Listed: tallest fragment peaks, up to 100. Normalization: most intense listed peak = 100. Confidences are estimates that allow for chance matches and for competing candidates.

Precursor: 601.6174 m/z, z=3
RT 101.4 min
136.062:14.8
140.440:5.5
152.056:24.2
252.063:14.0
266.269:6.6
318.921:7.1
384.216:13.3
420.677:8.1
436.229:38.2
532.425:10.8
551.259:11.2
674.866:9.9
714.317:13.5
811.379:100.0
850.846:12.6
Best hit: KNRNS(ph)NVVPYDFNR (90%)
PTMs: phosphorylation on S5 | Formula: C74H116N25O26P | Mass error: +2.4 ppm | Neutral mass: 1801.830 Da | Residues whose order the peaks leave open: K1-V8, F12-R14
Annotation:
mz,ion
811.379,y6
436.229,y3
714.317,y5
551.259,y4

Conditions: Species: Mus musculus. The proteins had been digested by trypsin. Instrument | Q Exactive HF.